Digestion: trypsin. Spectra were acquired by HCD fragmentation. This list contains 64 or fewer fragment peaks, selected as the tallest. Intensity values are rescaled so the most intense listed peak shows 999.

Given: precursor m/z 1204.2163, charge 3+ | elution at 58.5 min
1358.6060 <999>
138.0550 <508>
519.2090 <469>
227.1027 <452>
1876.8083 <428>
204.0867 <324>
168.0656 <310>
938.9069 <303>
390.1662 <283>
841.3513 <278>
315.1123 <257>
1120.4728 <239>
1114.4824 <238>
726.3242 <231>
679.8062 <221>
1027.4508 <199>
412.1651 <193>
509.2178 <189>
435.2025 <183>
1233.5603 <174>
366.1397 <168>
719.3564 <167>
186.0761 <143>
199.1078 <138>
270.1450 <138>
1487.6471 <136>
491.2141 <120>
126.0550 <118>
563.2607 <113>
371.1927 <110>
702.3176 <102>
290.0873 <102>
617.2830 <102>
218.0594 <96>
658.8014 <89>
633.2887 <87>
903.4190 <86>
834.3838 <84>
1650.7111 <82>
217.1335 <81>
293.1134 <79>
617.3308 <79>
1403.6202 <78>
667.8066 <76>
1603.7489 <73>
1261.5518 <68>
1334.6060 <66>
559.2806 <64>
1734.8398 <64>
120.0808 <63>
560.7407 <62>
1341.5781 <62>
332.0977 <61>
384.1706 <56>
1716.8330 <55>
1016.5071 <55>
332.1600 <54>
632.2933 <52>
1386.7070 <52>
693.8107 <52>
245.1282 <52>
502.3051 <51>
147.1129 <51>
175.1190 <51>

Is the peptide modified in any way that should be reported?
Yes. On the peptide: carbamidomethylation on C1 and carbamidomethylation on C30.

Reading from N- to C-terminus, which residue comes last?
Lysine (K).

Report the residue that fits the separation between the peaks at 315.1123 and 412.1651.
Peak-to-peak difference 97.0528; matches proline (P), residue mass 97.0528.

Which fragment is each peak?
120.0808 (immonium F), 147.1129 (y1), 199.1078 (int. PE-CO), 217.1335 (int. PF-CO), 218.0594 (b2), 227.1027 (int. PE), 245.1282 (int. PF), 293.1134 (int. EY), 315.1123 (b3), 332.1600 (int. PFS), 384.1706 (a4), 390.1662 (int. PEY), 412.1651 (b4), 435.2025 (y3), 502.3051 (int. PPPPI), 509.2178 (b5), 519.2090 (int. PEYE), 563.2607 (y4), 617.3308 (int. PPPPID), 633.2887 (int. PFSSVD), 679.8062 (y11(2+)), 719.3564 (b7), 726.3242 (y5), 834.3838 (b8), 841.3513 (y6), 938.9069 (y15(2+)), 1027.4508 (y8), 1114.4824 (y9), 1120.4728 (b11), 1233.5603 (b12), 1261.5518 (y10), 1334.6060 (b13), 1341.5781 (y11-NH3), 1358.6060 (y11), 1403.6202 (b14-H2O), 1487.6471 (y12), 1603.7489 (b16-H2O), 1650.7111 (y13), 1716.8330 (b17-H2O), 1734.8398 (b17), 1876.8083 (y15)

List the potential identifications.
C(+57.02)GPPPPIDNGDITSLSLPEYEPFSSVDYQC(+57.02)QK (prob. 0.99)

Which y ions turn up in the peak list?
y1, y3, y4, y5, y6, y8, y9, y10, y11, y12, y13 and y15.

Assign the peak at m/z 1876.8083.
It is y15 at m/z 1876.8083: the last 15 residues (PEYEPFSSVDYQCQK), charge 1+.